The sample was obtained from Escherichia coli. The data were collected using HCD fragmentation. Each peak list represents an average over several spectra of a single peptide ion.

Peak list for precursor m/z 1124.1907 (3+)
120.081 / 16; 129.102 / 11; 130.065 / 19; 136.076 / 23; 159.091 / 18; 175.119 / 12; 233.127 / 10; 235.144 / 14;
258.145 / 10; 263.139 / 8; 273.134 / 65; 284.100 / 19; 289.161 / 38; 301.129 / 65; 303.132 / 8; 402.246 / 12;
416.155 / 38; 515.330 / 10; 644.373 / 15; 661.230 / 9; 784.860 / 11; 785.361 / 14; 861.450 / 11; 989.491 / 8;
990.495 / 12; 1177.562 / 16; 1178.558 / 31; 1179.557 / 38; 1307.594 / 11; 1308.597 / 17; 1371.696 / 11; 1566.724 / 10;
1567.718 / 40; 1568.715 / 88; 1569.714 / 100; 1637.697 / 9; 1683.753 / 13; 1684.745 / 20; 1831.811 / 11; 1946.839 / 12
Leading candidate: VYSGLMDMMTDN[+0.9840]EVEAVIGHEMGHVALGHVK (prob. 60%); alternatively anything else (prob. 40%)
Identified fragments:
136.08: imm. Y
235.14: a2
1371.70: y13
129.10: y1-H2O
263.14: b2